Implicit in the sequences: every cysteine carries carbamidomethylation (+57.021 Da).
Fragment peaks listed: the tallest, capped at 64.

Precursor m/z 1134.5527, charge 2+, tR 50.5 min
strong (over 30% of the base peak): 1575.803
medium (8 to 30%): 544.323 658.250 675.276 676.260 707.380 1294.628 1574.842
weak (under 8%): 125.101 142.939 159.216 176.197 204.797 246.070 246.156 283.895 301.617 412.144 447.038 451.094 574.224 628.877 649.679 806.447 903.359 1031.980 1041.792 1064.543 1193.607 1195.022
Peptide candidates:
1. EAGGNYTPALTEQ(deam)EVYAQVAR | 0.85
2. EAGGNYTPALTEQEVYAQVAR isolated at M+1 | 0.05
Formula: C98H150N26O36
Monoisotopic mass: 2267.0706 Da
Precursor mass error: +8.9 ppm
Protein match: Paired amphipathic helix protein Sin3a (SIN3A, Q96ST3)
Taxon: Homo sapiens
Neutral mass: 2267.091 Da
Residues whose order the peaks leave open: E1-T7, P8-L10, T11-E12, Q13-E14, A17-V19, A20-R21
What each peak is under the best match: 1575.803 [y14]; 676.260 [b7-17]; 1294.628 [y11]; 675.276 [b7-18]; 707.380 [y6]; 544.323 [y5]; 574.224 [b6-18]; 1064.543 [y9]; 412.144 [b5-17]; 806.447 [y7]; 246.156 [y2]

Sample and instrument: The biological source of the sample is Homo sapiens. Digestion enzyme: trypsin. MS2 fragmentation method: HCD.